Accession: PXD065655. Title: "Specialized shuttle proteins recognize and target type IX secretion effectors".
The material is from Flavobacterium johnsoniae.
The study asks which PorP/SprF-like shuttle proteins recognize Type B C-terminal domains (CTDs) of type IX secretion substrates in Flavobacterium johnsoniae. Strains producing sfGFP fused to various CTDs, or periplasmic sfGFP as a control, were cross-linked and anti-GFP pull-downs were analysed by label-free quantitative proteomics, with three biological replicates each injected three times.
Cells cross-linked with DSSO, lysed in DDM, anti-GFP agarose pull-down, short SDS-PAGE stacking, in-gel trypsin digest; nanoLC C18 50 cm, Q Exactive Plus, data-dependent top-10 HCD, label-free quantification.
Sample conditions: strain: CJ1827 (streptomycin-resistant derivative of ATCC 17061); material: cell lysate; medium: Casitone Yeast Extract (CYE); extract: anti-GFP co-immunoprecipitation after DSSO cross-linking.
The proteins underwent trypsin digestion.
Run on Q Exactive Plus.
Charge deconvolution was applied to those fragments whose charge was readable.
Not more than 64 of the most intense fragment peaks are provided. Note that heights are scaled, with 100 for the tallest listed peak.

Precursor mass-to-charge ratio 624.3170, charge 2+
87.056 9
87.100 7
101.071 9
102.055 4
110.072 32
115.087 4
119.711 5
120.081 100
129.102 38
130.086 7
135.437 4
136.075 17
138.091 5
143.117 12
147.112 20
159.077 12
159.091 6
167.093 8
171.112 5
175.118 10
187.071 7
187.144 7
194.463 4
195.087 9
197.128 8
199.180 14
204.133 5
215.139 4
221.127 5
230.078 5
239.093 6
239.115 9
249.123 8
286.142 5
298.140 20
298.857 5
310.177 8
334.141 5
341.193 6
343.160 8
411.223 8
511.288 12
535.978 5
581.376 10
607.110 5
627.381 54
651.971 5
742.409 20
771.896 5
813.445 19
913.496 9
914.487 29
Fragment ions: 120.081 (immonium F) | 159.077 (a2) | 175.118 (y1) | 187.071 (b2) | 334.141 (b3) | 627.381 (y5) | 742.409 (y6) | 813.445 (y7) | 914.487 (y8)
ID: DAFTADPT[Formyl]LLR
Reliability: 0.85
Also possible: none of these [0.15]
Modifications: formylation on T8
Formula: C55H86N14O19
Calculated mass: 1246.6194 Da
Intensity explained: 40%
Measured neutral mass: 1246.619 Da
Residues whose order the peaks leave open: D1-A2, P7-L10